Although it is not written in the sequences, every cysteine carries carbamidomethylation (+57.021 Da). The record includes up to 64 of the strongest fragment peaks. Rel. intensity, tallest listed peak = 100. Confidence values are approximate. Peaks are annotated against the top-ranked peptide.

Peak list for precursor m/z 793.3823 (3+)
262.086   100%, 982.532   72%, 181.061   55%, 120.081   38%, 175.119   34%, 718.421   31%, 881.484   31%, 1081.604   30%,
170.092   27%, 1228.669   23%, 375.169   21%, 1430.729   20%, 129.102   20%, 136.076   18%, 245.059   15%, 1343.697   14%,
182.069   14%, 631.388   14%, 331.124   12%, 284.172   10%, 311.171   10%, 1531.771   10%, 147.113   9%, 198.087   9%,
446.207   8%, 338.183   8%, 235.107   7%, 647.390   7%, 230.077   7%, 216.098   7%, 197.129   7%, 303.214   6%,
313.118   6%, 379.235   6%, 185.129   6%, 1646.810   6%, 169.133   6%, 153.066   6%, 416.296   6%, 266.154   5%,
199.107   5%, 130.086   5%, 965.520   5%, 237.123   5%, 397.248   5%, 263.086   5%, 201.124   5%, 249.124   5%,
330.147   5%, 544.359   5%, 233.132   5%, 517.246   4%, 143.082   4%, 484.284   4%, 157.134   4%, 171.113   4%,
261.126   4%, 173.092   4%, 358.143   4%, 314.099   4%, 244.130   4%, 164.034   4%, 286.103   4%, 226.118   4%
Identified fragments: 175.119 [y1+ +R] | 303.214 [y2+ +K] | 416.296 [y3+ +L] | 544.359 [y4+ +Q] | 631.388 [y5+ +S] | 718.421 [y6+ +S] | 881.484 [y7+ +Y] | 982.532 [y8+ +T] | 1081.604 [y9+ +V] | 1228.669 [y10+ +F] | 1343.697 [y11+ +D] | 1430.729 [y12+ +S] | 1531.771 [y13+ +T] | 1646.810 [y14+ +D] | 262.086 [b2+ +NM(ox)] | 375.169 [b3+ +I] | 446.207 [b4+ +A] | 517.246 [b5+ +A] | 198.087 [b2-CH4SO+] | 245.059 [b2-NH3+] | 311.171 [b3-CH4SO+] | 358.143 [b3-NH3+] | 143.082 [internal AA] | 157.134 [internal IA-CO] | 173.092 [internal AT] | 185.129 [internal IA] | 201.124 [internal VT] | 216.098 [internal TN] | 226.118 [internal AAT-H2O] | 230.077 [internal ND] | 233.132 [internal M(ox)I-CO] | 244.130 [internal AAT] | 261.126 [internal M(ox)I] | 331.124 [internal TND] | 120.081 [immonium F] | 136.076 [immonium Y]
What it could be:
  NM(ox)IAATNDTSDFVTYSSQLKR - almost certain, 99%
Formula: C100H160N28O37S | Bonds covered: 18 of 20 | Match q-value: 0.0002 | Neutral mass: 2377.125 Da | Stretches of unproven order: N1-M2, T6-N7

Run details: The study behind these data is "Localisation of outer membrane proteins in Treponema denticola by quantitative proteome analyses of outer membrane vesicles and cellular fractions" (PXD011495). organism=Treponema denticola ATCC 35405. Label-free proteomics of Treponema denticola outer membrane vesicles and cellular fractions to localise outer membrane proteins and lipoproteins. Whole cell samples are compared with other fractions across replicates. Conditions of this sample: strain: ATCC 35405. Enzyme: trypsin. Instrument: Q Exactive.